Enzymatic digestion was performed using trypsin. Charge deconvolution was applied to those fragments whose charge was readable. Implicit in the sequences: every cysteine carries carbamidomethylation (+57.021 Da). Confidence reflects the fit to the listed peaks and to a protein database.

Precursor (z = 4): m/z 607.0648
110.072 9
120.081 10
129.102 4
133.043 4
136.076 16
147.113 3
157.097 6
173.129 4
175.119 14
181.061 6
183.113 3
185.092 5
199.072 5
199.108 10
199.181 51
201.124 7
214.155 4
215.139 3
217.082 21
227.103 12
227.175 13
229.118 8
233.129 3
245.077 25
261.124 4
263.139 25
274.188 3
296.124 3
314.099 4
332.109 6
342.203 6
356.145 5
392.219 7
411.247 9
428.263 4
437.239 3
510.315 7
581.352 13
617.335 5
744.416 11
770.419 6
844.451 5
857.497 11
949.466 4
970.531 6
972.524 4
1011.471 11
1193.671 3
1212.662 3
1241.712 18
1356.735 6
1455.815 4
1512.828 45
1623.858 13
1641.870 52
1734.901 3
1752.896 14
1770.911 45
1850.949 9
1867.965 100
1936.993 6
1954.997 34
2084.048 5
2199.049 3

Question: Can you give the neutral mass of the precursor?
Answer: In daltons, 2424.230, from (m/z − 1.00728) × 4.

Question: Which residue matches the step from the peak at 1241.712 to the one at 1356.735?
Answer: gap=115.023; residue=aspartate (D); residue mass=115.027

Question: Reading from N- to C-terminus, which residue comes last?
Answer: Arginine (R)

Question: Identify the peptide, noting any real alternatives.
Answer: LLDESPEEGVDRLDLYAVHVR, probability 99%

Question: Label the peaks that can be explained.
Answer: imm. H (110.072), GV-CO internal (129.102), imm. Y (136.076), GV internal (157.097), y(1)+ (175.119), SP internal (185.092), ES-H2O internal (199.072), PE-CO internal (199.108), a(2)+ (199.181), LD-CO internal (201.124), ES internal (217.082), PE internal (227.103), b(2)+ (227.175), LD internal (229.118), DE internal (245.077), y(2)+ (274.188), DES-H2O internal (314.099), DES internal (332.109), b(3)+ (342.203), PEE internal (356.145), y(3)+ (411.247), y(4)+ (510.315), y(5)+ (581.352), y(6)+ (744.416), y(7)+ (857.497), b(17)-H2O++ (949.466), y(8)+ (972.524), y(10)+ (1241.712), y(11)+ (1356.735), y(12)+ (1455.815), y(13)+ (1512.828), y(14)-H2O+ (1623.858), y(14)+ (1641.870), y(15)-H2O+ (1752.896), y(15)+ (1770.911), y(16)-NH3+ (1850.949), y(16)+ (1867.965), y(17)-H2O+ (1936.993), y(17)+ (1954.997), y(18)+ (2084.048)

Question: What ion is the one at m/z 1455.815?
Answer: Ion: y(12)+. m/z: 1455.815. Corresponds to the last 12 residues (VDRLDLYAVHVR), charge 1+.